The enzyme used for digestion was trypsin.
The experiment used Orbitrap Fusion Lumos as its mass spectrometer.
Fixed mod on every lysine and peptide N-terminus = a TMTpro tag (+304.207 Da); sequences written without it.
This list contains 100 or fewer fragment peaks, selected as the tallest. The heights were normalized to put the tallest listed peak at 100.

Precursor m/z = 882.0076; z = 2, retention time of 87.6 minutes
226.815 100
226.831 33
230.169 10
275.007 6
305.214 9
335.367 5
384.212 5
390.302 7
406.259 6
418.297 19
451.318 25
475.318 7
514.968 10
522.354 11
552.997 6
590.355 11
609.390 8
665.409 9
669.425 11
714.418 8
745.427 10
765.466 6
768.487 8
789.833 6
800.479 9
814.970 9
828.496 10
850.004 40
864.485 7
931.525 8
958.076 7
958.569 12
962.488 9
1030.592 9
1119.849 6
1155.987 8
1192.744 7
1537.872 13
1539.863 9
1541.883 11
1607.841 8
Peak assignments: 451.32 y1, 522.35 y2, 669.43 y3, 768.49 y4, 418.30 b1, 475.32 b2, 864.49 b5, 800.48 b5-CH4SO, 931.53 b6-CH4SO, 1030.59 b7-CH4SO, 390.30 a1, 850.00 precursor-CH4SO^2, 305.21 whole tag
Candidate: LGM(+15.99)LEMVFAK (very likely, 90%); or LGMLEM(+15.99)VFAK (long shot, 5%)
Localization is not certain.
Modifications: oxidation on M3; Calculated monoisotopic mass: 1762.0018 Da; Backbone bonds with an ion: 7 of 9; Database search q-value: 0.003; Neutral mass: 1762.001 Da